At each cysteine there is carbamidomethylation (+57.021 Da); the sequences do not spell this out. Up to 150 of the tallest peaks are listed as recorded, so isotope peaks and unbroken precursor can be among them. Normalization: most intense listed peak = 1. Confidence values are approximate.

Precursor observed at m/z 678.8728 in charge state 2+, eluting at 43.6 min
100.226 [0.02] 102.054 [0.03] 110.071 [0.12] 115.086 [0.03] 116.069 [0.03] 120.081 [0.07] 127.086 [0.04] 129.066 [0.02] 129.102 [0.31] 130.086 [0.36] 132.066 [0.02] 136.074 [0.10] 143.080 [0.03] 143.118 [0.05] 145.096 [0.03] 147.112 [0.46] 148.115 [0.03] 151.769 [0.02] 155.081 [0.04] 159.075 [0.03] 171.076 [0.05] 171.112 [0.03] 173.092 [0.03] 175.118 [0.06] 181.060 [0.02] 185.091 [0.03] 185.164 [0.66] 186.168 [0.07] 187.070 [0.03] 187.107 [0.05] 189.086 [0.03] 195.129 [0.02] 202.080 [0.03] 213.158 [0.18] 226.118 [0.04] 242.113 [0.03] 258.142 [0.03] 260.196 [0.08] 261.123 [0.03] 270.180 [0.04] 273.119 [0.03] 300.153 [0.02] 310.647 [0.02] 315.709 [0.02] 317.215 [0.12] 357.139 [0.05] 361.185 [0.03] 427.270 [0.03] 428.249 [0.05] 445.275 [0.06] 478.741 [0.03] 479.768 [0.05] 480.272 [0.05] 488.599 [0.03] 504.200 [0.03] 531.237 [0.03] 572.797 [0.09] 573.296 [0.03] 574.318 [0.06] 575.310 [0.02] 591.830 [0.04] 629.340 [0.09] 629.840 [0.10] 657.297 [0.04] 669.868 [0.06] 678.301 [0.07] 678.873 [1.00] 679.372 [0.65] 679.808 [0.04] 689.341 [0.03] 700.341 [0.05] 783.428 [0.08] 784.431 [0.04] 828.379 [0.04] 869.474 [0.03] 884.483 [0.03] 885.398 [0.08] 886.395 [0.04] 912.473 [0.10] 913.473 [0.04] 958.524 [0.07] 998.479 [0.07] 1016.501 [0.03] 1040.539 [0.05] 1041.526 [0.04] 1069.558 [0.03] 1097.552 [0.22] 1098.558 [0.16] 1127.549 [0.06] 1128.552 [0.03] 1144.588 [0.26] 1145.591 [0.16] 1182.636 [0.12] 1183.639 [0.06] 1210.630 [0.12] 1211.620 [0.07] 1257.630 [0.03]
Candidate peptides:
* VIGELRDEQGIK 0.99
Modifications: none
Error: -7.2 ppm
Explained intensity: 76%
Cleavages seen: 10 of 11
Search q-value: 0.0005
Labelled peaks: 102.05 is Imm-E, 129.10 is y1-18, 130.09 is y1-17, 143.12 is int(IG-28), 147.11 is y1, 148.12 is y1 isotope, 159.08 is int(GE-28), 171.11 is int(IG), 185.16 is a2, 186.17 is a2 isotope, 187.07 is int(GE), 213.16 is b2, 260.20 is y2, 270.18 is b3, 300.15 is int(IGE), 317.22 is y3, 428.25 is y4-17, 445.28 is y4, 479.77 is y8^2, 480.27 is y8^2 isotope, 572.80 is y10^2, 573.30 is y10^2 isotope, 574.32 is y5, 629.34 is y11^2, 629.84 is y11^2 isotope, 669.87 is precursor-18^2, 678.87 is precursor^2, 679.37 is precursor^2 isotope, 689.34 is y6, 783.43 is b7, 784.43 is b7 isotope, 884.48 is a8, 912.47 is b8, 913.47 is b8 isotope, 958.52 is y8, 1040.54 is b9, 1069.56 is y9-18, 1097.55 is b10, 1098.56 is b10 isotope, 1127.55 is y10-17, 1128.55 is y10-17 isotope, 1144.59 is y10, 1145.59 is y10 isotope, 1182.64 is a11, 1183.64 is a11 isotope, 1210.63 is b11

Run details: enzyme=trypsin. Acquisition details: instrument Q Exactive, fragmentation HCD.